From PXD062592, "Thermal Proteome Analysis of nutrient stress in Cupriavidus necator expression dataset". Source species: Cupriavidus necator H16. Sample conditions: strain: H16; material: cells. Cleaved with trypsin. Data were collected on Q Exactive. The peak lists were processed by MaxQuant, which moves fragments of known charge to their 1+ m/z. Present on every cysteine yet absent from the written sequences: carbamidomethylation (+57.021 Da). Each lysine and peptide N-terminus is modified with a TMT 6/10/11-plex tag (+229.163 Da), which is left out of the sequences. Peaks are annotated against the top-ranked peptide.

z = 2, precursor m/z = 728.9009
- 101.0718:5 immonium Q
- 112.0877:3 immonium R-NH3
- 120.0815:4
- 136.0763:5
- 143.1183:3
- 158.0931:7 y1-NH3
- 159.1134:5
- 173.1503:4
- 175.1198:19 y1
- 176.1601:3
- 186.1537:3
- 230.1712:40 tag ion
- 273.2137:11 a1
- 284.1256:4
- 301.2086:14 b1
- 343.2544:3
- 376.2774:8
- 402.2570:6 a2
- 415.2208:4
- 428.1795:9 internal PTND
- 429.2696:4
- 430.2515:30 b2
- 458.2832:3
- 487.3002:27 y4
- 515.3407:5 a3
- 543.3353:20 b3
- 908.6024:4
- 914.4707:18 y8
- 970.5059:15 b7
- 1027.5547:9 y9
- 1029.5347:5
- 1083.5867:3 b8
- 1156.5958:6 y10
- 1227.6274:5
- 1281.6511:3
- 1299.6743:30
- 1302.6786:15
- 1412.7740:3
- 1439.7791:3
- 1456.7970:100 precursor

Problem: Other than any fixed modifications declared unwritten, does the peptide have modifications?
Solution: Modifications to report: none.

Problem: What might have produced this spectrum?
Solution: AELPTNDIQAR
Estimated confidence: 99%
Not ruled out: none

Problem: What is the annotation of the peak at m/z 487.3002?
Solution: The m/z 487.3002 peak is y4, meaning the last 4 residues (IQAR), charge 1+.

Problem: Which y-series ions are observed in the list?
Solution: y1, y4, y8, y9 and y10.

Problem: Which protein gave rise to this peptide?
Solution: Cbb3-type cytochrome oxidase, monoheme subunit II (ccoO, Q0K9A7), residues 152 to 162.